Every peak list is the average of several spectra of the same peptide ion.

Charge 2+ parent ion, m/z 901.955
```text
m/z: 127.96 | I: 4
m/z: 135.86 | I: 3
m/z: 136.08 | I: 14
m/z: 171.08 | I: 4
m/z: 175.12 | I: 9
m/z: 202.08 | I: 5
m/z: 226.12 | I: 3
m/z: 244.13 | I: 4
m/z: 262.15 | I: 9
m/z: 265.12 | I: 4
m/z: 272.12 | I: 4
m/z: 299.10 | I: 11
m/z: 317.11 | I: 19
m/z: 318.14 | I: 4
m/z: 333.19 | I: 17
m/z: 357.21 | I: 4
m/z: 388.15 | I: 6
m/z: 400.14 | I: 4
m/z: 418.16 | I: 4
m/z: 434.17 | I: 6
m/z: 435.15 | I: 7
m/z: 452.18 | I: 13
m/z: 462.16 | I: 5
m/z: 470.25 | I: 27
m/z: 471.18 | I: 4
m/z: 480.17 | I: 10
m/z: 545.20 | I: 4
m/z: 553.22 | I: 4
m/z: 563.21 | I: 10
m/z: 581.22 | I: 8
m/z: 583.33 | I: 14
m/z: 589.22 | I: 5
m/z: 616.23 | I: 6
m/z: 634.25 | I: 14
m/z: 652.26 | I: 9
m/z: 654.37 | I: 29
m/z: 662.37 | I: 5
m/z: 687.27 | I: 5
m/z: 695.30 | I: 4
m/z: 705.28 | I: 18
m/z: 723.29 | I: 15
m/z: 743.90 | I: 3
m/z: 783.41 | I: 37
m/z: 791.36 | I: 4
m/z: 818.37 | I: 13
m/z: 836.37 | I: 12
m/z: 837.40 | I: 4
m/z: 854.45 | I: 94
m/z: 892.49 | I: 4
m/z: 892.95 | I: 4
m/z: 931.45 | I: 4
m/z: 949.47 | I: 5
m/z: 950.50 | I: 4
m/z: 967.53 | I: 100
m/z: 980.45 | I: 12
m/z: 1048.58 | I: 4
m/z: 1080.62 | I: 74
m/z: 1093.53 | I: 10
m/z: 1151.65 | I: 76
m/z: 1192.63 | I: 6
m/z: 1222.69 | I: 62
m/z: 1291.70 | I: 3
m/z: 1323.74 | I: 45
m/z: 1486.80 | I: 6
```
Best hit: GGSDYTAALLAEALHASR
P(correct): 99%
Mods: none
Elemental formula: C77H123N23O27
Calculated monoisotopic mass: 1801.8959 Da
Protein match: Lysine-sensitive aspartokinase 3 (lysC, P08660)
Protein's organism: Escherichia coli
Order not shown by the fragments: G1-S3
Peak assignments: y9 at 967.53; y8 at 854.45; y11 at 1151.65; y10 at 1080.62; y12 at 1222.69; y13 at 1323.74; y7 at 783.41; y6 at 654.37; y4 at 470.25; b4 at 317.11; b8-18 at 705.28; y3 at 333.19; b8 at 723.29; y5 at 583.33; b7-18 at 634.25; imm(Y) at 136.08; a5 at 452.18; b9-18 at 818.37; b9 at 836.37; b4-18 at 299.10; b6-18 at 563.21; b5 at 480.17; y2 at 262.15; y1 at 175.12; b7 at 652.26; b6 at 581.22; y14 at 1486.80; b10 at 949.47; b5-18 at 462.16; y13^2 at 662.37; b3 at 202.08; parent-18^2 at 892.95; internal-AEA at 272.12; b10-18 at 931.45; internal-TAA at 244.13; internal-YT at 265.12; internal-TAAL at 357.21; y9-17 at 950.50; a8 at 695.30; a6 at 553.22; internal-TAA-18 at 226.12; y14^2 at 743.90

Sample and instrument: Sample: Escherichia coli. Dissociation method: HCD.